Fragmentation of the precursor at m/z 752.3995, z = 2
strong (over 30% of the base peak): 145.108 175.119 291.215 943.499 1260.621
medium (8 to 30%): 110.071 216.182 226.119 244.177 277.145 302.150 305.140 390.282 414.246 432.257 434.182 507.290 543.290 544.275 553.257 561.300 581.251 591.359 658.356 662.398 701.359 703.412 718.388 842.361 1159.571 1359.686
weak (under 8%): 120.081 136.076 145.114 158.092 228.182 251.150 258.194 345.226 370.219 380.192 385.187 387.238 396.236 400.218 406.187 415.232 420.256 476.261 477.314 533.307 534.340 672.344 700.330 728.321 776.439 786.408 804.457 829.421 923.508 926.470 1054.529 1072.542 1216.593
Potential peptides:
#1 [iTRAQ4plex]-VTSEPQPGFLER (0.99)
Modifications: an iTRAQ 4-plex tag on the N-terminus
Error: -0.4 ppm
Matched intensity: 58%
Source protein: Transmembrane protein 43 (Tmem43, Q9DBS1)
Organism: Mus musculus
Measured neutral mass: 1502.784 Da
Explained peaks: 120.081 [imm(F)]; 145.108 [whole tag]; 158.092 [y1-NH3]; 175.119 [y1]; 216.182 [a1]; 226.119 [int. PQ]; 244.177 [b1]; 302.150 [int. PGF]; 345.226 [b2]; 380.192 [int. PQPG]; 400.218 [y3-NH3]; 414.246 [b3-H2O]; 415.232 [int. PGFL]; 432.257 [b3]; 533.307 [a4]; 543.290 [b4-H2O]; 544.275 [int. PGFLE]; 561.300 [b4]; 658.356 [b5]; 701.359 [y6-NH3]; 718.388 [y6]; 786.408 [b6]; 829.421 [y7-NH3]; 926.470 [y8-NH3]; 943.499 [y8]; 1054.529 [y9-H2O]; 1072.542 [y9]; 1159.571 [y10]; 1260.621 [y11]

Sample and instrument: Taxonomy: Mus musculus. Sample conditions: material: sperm; itraq mix: Cmtm4 knockout and wild type. Protein digestion was performed with trypsin. The mass spectrometer was Q Exactive.